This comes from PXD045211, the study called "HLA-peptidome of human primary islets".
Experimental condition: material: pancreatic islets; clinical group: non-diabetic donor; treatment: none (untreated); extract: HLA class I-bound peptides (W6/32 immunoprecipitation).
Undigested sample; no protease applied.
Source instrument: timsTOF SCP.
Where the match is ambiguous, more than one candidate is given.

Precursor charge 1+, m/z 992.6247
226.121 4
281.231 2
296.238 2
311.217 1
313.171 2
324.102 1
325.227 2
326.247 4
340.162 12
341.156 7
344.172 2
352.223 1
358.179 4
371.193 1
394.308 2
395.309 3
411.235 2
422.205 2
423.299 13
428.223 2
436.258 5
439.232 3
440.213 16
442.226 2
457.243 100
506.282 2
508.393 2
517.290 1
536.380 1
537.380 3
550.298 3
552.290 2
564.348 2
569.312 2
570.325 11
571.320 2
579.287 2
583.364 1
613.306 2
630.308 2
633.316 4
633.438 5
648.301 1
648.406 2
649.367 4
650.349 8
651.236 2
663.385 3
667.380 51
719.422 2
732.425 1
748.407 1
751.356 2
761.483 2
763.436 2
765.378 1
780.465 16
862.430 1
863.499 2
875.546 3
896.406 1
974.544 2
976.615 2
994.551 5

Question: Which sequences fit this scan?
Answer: VILPLPQNV
How sure: 0.99

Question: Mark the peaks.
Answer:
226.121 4 internal-PQ
281.231 2 n/a
296.238 2 n/a
311.217 1 n/a
313.171 2 n/a
324.102 1 n/a
325.227 2 n/a
326.247 4 b3
340.162 12 internal-PQN
341.156 7 n/a
344.172 2 n/a
352.223 1 n/a
358.179 4 n/a
371.193 1 n/a
394.308 2 n/a
395.309 3 a4
411.235 2 n/a
422.205 2 n/a
423.299 13 b4
428.223 2 n/a
436.258 5 internal-PLPQ
439.232 3 y4-H2O
440.213 16 y4-NH3
442.226 2 n/a
457.243 100 y4
506.282 2 n/a
508.393 2 a5
517.290 1 n/a
536.380 1 b5
537.380 3 n/a
550.298 3 internal-PLPQN
552.290 2 n/a
564.348 2 n/a
569.312 2 n/a
570.325 11 y5
571.320 2 y5 13C
579.287 2 n/a
583.364 1 n/a
613.306 2 n/a
630.308 2 n/a
633.316 4 n/a
633.438 5 b6
648.301 1 n/a
648.406 2 n/a
649.367 4 n/a
650.349 8 y6-NH3
651.236 2 n/a
663.385 3 n/a
667.380 51 y6
719.422 2 n/a
732.425 1 n/a
748.407 1 n/a
751.356 2 n/a
761.483 2 b7
763.436 2 y7-NH3
765.378 1 n/a
780.465 16 y7
862.430 1 n/a
863.499 2 n/a
875.546 3 b8
896.406 1 n/a
974.544 2 n/a
976.615 2 n/a
994.551 5 n/a